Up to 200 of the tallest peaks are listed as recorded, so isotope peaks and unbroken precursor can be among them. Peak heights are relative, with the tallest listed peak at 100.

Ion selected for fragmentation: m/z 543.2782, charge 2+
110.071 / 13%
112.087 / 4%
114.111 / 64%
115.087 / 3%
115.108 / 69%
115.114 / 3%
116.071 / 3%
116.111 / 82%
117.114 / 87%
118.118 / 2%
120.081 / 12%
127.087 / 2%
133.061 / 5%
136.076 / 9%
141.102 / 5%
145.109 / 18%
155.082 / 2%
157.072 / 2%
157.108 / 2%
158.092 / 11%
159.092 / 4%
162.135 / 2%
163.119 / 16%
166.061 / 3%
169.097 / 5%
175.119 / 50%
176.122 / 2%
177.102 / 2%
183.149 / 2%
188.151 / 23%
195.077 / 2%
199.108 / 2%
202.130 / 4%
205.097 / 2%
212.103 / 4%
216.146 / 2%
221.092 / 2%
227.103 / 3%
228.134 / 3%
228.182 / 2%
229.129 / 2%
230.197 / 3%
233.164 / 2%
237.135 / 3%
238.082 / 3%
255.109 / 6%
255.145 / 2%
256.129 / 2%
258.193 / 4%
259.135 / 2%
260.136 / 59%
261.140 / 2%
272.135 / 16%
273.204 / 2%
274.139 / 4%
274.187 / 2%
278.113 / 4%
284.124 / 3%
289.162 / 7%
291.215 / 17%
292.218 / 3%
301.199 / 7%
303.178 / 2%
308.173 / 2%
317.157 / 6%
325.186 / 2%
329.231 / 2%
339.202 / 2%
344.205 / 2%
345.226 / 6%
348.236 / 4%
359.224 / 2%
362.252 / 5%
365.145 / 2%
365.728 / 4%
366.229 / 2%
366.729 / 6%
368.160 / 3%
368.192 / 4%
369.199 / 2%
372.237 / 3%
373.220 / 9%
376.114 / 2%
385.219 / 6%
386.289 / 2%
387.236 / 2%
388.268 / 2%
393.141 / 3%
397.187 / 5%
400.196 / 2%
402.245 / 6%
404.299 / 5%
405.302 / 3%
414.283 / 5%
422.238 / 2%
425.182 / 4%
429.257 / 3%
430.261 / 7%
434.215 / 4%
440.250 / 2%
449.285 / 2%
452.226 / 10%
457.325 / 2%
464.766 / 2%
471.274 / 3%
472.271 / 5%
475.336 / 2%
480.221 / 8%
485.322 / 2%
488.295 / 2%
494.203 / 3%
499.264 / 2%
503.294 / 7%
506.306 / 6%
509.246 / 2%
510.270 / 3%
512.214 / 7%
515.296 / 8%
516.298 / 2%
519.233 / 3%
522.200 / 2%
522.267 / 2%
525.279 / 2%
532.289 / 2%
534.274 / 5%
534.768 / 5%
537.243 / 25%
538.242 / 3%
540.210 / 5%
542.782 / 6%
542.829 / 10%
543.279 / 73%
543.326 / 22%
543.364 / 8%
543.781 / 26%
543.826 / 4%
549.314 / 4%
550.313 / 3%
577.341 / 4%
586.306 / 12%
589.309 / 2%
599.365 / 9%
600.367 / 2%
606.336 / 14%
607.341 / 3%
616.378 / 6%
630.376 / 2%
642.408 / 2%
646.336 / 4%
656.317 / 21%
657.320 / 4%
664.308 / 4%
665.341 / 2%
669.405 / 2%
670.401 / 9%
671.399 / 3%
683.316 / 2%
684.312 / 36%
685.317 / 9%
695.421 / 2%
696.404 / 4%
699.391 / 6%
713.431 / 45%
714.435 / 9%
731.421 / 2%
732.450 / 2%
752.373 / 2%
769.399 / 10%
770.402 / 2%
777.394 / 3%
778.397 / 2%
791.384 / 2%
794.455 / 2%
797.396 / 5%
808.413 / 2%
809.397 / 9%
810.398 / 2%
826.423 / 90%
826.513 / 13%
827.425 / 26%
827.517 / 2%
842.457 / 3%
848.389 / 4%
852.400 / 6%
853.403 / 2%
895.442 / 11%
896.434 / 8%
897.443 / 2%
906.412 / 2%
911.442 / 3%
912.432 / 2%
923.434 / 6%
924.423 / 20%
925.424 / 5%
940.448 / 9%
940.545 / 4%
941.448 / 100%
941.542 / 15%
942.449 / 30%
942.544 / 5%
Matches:
- [iTRAQ4plex]-N[Deamidated]GYGFINR (confident)
Mods: an iTRAQ 4-plex tag on the N-terminus and deamidation on N1
Elemental formula: C46[13C]3H72N13[15N]O14
Precursor mass error: -0.5 ppm
Bond coverage: 7 of 7
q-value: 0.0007
Measured neutral mass: 1084.542 Da
Order not fixed by the main ion series: none
Assigned peaks: 112.087 -> imm(R-NH3), 114.111 -> reporter ion, 115.108 -> reporter ion, 115.114 -> reporter ion, 116.111 -> reporter ion, 117.114 -> reporter ion, 118.118 -> reporter ion 13C, 120.081 -> imm(F), 136.076 -> imm(Y), 145.109 -> whole tag, 157.108 -> y1-H2O+, 158.092 -> y1-NH3+, 175.119 -> y1+, 176.122 -> y1+ 13C, 260.136 -> b1+, 261.140 -> b1+ 13C, 272.135 -> y2-NH3+, 278.113 -> internal GYG, 289.162 -> y2+, 317.157 -> b2+, 368.160 -> internal YGF, 385.219 -> y3-NH3+, 402.245 -> y3+, 425.182 -> internal GYGF, 452.226 -> a3+, 480.221 -> b3+, 509.246 -> a4+, 519.233 -> b4-H2O+, 532.289 -> y4-NH3+, 534.274 -> prec-H2O++, 534.768 -> prec-NH3++, 537.243 -> b4+, 538.242 -> b4+ 13C, 543.279 -> prec++, 543.781 -> prec++ 13C, 549.314 -> y4+, 550.313 -> y4+ 13C, 589.309 -> y5-NH3+, 606.336 -> y5+, 607.341 -> y5+ 13C, 656.317 -> a5+, 657.320 -> a5+ 13C, 684.312 -> b5+, 685.317 -> b5+ 13C, 752.373 -> y6-NH3+, 769.399 -> y6+, 770.402 -> y6+ 13C, 797.396 -> b6+, 809.397 -> y7-NH3+, 810.398 -> y7-NH3+ 13C, 826.423 -> y7+, 827.425 -> y7+ 13C, 911.442 -> b7+

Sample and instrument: Source species: Mus musculus. Recorded for this sample: material: sperm; itraq mix: Cmtm4 knockout and wild type. The peptides come from proteins digested with trypsin. The mass spectrometer used for acquisition was Q Exactive.